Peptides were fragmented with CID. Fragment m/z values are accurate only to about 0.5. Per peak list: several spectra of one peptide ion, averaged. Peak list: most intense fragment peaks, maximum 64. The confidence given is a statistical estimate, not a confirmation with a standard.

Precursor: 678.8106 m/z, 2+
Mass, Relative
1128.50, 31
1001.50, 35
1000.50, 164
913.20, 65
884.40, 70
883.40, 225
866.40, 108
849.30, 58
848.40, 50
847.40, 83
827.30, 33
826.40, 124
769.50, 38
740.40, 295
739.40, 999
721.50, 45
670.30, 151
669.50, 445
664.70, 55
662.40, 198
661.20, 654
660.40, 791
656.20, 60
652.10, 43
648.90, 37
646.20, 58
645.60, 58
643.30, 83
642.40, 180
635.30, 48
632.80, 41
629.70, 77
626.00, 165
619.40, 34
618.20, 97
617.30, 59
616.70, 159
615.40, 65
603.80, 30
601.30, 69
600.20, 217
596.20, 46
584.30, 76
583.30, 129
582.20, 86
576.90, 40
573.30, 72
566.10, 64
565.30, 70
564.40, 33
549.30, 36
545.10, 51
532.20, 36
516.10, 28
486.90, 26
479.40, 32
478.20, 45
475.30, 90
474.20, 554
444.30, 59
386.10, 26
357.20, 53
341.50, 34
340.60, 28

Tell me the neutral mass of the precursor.
Neutral mass = 2 × (m/z − 1.00728) = 1355.607 Da.

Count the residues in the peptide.
Number of residues: 13.

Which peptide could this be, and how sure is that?
NNQSSSPPAPSDR 0.99

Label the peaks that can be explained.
{"739.40": "y7", "474.20": "y4", "669.50": "parent-H2O²⁺", "740.40": "y7 isotope", "883.40": "b9", "600.20": "b6-H2O", "642.40": "y6", "1000.50": "y10", "826.40": "y8", "866.40": "b9-NH3", "618.20": "b6", "475.30": "y4 isotope", "643.30": "y6 isotope", "884.40": "b9 isotope", "444.30": "b4", "357.20": "b3", "1001.50": "y10 isotope", "827.30": "y8 isotope", "1128.50": "y11"}